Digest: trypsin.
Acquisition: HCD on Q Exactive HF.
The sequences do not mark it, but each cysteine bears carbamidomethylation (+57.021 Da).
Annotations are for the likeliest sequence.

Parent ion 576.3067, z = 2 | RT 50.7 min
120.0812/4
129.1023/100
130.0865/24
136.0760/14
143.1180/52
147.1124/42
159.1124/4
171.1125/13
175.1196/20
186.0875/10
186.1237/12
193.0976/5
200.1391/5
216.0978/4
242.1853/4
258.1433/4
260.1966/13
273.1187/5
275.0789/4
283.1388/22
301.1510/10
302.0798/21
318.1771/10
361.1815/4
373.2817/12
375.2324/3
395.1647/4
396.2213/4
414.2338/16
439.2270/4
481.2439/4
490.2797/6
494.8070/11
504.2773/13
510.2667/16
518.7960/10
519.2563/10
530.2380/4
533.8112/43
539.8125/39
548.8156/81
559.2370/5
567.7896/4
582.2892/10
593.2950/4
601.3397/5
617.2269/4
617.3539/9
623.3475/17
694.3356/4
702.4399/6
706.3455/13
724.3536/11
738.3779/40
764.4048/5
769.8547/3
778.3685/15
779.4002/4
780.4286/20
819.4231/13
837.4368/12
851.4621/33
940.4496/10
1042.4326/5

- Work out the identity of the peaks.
  175.1196 is y1, 439.2270 is y3, 510.2667 is y4, 623.3475 is y5, 738.3779 is y6, 851.4621 is y7, 490.2797 is y8++, 518.7960 is y9++, 301.1510 is b3, 414.2338 is b4, 361.1815 is y6-NH3++, 283.1388 is b3-H2O, 396.2213 is b4-H2O, 567.7896 is p-NH3++, 136.0760 is imm Y

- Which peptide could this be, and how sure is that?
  {"DGKIDIATYR": "99%"}
Likely interfering peptide: GLGQSLKDESETYGNK, charge 3, m/z 575.95; its peaks: 147.1124 is y1, 171.1125 is b2, 318.1771 is y3, 481.2439 is y4, 582.2892 is y5, 1042.4326 is y9